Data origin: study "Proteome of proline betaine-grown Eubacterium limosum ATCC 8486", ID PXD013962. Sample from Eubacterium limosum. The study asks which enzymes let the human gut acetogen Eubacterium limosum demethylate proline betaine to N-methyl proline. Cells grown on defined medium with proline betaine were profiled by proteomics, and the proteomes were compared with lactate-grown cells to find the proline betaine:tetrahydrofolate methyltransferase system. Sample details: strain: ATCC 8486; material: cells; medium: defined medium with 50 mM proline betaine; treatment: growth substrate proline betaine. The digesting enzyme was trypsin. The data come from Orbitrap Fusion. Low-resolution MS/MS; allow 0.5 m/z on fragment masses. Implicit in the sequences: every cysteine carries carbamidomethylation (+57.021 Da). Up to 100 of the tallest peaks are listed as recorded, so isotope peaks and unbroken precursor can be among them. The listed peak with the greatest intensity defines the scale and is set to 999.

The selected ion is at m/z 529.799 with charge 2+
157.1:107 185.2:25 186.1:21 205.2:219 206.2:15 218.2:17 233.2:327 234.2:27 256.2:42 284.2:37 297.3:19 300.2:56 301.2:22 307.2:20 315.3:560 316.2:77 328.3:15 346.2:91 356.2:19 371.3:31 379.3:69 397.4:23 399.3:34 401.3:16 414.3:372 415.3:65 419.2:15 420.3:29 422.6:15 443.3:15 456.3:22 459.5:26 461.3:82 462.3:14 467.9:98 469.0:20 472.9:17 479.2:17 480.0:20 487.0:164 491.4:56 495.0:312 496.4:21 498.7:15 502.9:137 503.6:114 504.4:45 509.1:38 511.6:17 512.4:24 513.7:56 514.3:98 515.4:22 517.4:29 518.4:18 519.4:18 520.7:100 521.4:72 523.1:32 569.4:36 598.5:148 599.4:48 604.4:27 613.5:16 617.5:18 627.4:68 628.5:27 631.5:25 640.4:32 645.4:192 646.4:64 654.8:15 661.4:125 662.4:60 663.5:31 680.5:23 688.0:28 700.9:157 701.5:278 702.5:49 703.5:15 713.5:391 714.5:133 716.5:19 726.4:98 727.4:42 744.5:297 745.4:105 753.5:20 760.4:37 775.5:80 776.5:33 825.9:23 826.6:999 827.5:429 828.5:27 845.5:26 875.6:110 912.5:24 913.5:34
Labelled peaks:
205.2,a2
218.2,y2
233.2,b2
315.3,y3
346.2,b3
414.3,y4
415.3,y4 isotope
461.3,b4
462.3,b4 isotope
514.3,b5-H2O
515.4,b5-H2O isotope
520.7,p-H2O++
598.5,y6
599.4,y6 isotope
627.4,b6-H2O
628.5,b6-H2O isotope
645.4,b6
646.4,b6 isotope
713.5,y7
714.5,y7 isotope
726.4,b7-H2O
727.4,b7-H2O isotope
744.5,b7
745.4,b7 isotope
826.6,y8
827.5,y8 isotope
912.5,b9
Candidate sequences:
1) TMLDAIVPAK (99%)
Modified residues: none
Molecular formula: C47H83N11O14S
Monoisotopic mass: 1057.5842 Da
Bond coverage: 7 of 9
Precursor neutral mass: 1057.583 Da